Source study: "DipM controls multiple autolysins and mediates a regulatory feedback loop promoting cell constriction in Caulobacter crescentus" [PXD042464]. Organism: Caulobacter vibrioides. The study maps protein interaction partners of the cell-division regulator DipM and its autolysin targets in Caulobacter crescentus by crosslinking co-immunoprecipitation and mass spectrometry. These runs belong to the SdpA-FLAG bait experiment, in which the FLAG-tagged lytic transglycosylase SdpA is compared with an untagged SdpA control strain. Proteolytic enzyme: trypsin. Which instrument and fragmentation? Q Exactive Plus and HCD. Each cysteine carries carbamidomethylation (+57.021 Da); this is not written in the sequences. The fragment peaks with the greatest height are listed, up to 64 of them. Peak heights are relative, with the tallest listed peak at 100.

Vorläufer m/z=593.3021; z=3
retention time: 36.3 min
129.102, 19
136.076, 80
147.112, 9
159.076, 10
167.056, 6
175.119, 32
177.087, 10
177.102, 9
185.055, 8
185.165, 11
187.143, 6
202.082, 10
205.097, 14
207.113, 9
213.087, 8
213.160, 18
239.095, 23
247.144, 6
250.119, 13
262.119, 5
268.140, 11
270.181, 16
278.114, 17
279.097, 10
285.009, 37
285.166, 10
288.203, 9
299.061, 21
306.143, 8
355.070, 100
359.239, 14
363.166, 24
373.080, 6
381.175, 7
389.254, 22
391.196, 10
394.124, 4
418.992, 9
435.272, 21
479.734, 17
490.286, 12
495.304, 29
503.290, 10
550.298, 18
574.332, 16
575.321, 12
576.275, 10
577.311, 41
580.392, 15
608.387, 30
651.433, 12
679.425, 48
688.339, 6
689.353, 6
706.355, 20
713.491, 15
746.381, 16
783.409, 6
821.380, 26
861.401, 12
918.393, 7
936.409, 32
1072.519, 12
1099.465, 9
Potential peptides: {"QRPLIAYDDESMAIR": 0.99}
Calculated mass: 1776.8829 Da | Precursor error: +0.9 ppm | Share of listed intensity explained: 40% | Bonds covered: 11 of 14 | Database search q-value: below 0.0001 | Protein match: Methyltransferase (CCNA_01056, A0A0H3C6D5) | Measured neutral mass: 1776.884 Da | Residues the ladder does not order: Q1-R2, P3-L4, S11-M12
Ion assignments:
136.076	imm Y
175.119	y1
268.140	b2-NH3
285.166	b2
288.203	y2
359.239	y3
394.124	int(YDD)
495.304	b4
577.311	y5
580.392	a5
608.387	b5
651.433	a6
679.425	b6
688.339	y6-H2O
706.355	y6
821.380	y7
918.393	y8-H2O
936.409	y8
1099.465	y9